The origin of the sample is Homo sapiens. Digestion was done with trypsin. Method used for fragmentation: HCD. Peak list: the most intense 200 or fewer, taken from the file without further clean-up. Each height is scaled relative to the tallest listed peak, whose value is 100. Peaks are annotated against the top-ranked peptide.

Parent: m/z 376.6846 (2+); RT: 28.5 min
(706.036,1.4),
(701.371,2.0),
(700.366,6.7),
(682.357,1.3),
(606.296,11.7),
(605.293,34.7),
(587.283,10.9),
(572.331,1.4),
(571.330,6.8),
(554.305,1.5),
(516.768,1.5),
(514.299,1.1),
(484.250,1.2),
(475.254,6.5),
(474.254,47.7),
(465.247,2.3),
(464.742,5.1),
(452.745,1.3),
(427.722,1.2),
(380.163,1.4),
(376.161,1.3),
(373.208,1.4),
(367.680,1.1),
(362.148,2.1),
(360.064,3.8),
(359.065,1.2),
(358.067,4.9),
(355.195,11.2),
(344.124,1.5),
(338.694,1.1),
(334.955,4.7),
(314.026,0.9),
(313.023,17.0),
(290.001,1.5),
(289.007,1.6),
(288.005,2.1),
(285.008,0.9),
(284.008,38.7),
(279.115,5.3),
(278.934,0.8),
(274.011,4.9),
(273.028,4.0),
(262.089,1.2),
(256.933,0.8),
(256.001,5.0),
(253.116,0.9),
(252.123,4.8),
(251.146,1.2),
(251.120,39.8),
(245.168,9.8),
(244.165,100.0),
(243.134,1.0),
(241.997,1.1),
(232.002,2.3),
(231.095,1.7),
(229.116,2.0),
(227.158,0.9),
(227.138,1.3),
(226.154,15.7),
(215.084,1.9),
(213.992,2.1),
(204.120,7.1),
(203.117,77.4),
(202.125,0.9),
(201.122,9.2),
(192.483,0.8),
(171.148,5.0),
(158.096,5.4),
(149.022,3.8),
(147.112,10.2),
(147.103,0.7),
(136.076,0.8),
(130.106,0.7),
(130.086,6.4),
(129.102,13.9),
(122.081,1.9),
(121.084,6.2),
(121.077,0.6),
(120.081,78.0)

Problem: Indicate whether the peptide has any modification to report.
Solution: No modifications to list.

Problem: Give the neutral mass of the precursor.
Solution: From (m/z − 1.00728) × 2 we get 751.355 Da.

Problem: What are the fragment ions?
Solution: y1 +K 147.112; y2 +P 244.165; y3 +E 373.208; y4 +T 474.254; y5 +M 605.293; b2 +FM 279.115; b3 +T 380.163; y1-H2O 129.102; y1-NH3 130.086; y2-H2O 226.154; y2-NH3 227.138; y3-H2O 355.195; y4-NH3^2+ 229.116; y5-H2O 587.283; b3-H2O 362.148; a2 251.120; prec-H2O^2+ 367.680; int. TE 231.095; imm F 120.081; imm F isotope 121.084; y1-H2O isotope 130.106; y2-H2O isotope 227.158; y2 isotope 245.168; a2 isotope 252.123; y4 isotope 475.254; y5 isotope 606.296

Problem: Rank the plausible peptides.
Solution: {"FMTEPK": "99%"}

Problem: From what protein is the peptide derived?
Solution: Dynamin-like GTPase OPA1, mitochondrial (OPA1, O60313), residues 684 to 689.

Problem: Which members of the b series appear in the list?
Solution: b2 and b3.

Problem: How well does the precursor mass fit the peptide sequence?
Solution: Compared with the calculated m/z (376.6860), the error amounts to -3.7 ppm.